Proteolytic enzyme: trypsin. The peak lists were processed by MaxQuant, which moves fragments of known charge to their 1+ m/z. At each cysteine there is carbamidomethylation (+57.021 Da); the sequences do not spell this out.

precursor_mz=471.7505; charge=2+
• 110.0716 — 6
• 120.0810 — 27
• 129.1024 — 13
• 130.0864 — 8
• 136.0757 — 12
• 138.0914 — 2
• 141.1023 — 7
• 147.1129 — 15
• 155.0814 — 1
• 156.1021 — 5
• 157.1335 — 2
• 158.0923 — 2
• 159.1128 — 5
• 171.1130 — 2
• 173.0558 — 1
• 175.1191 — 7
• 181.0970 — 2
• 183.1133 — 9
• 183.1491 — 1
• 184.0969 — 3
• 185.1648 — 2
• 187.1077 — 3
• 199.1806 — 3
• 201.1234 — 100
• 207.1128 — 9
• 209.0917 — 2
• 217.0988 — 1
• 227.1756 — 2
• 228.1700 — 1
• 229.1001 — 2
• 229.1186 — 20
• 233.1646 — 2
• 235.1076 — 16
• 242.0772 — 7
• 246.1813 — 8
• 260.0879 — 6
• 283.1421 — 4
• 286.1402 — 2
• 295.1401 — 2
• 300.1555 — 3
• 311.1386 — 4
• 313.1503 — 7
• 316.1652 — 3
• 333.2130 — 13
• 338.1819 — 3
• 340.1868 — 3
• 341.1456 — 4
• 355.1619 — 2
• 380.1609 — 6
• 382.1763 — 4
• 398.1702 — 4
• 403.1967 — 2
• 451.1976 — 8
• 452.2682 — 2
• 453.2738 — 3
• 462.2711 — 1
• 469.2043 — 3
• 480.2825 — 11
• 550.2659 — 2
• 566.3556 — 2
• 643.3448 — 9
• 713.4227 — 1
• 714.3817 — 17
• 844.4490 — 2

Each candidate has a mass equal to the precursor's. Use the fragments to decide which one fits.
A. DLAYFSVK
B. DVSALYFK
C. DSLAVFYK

A
The matched b and y ions number 8 for A, 1 for B and 1 for C.

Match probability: 99%
Assigned peaks:
147.1129,y1
246.1813,y2
333.2130,y3
480.2825,y4
643.3448,y5
714.3817,y6
229.1186,b2
300.1555,b3
129.1024,y1-H2O
130.0864,y1-NH3
228.1700,y2-H2O
462.2711,y4-H2O
201.1234,a2
159.1128,internal-SV-CO
187.1077,internal-SV
207.1128,internal-AY-CO
235.1076,internal-AY
283.1421,internal-YF-CO
311.1386,internal-YF
380.1609,internal-YFS-H2O
382.1763,internal-AYF
398.1702,internal-YFS
120.0810,immonium F
136.0757,immonium Y